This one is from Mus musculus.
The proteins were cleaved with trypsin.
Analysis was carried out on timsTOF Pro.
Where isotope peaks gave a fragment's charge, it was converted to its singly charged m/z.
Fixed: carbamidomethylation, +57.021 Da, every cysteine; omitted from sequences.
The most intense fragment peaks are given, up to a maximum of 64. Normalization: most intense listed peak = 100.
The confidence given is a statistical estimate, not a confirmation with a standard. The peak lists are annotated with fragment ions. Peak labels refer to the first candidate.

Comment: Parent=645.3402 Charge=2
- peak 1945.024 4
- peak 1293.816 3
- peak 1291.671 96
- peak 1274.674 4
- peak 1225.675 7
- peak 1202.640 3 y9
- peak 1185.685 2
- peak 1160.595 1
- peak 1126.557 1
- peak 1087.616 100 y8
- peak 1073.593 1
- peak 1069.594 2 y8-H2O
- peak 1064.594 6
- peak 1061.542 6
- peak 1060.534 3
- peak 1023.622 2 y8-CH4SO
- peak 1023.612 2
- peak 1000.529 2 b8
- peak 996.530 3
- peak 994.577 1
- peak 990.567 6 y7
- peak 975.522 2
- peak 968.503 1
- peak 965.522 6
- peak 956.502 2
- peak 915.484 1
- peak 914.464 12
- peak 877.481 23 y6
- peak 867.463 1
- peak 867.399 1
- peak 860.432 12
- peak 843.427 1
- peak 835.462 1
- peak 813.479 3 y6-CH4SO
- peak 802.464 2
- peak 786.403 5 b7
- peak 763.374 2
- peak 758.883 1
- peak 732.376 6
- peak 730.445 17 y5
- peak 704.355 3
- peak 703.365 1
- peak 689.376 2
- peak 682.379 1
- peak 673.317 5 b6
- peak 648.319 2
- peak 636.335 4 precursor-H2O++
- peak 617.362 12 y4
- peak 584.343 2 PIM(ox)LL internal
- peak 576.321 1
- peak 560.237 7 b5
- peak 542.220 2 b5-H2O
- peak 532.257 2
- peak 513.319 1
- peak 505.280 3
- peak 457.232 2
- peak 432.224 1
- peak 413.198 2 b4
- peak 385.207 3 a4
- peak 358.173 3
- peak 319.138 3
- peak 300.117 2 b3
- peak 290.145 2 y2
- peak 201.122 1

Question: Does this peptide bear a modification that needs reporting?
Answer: Yes. Modification list: oxidation on M5 and hydroxyisobutyrylation on K8.

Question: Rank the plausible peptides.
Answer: SDPIM(ox)LLK(hib)DR
Probability correct: 0.90

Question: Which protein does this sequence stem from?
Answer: Pyruvate dehydrogenase E1 component subunit alpha, somatic form, mitochondrial (Pdha1, P35486), residues 314 to 323.

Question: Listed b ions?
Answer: b3, b4, b5, b6, b7 and b8.

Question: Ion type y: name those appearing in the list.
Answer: y2, y4, y5, y6, y7, y8 and y9.

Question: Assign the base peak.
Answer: Peak at m/z 1087.616, assigned y8: the last 8 residues (PIMLLKDR), charge 1+.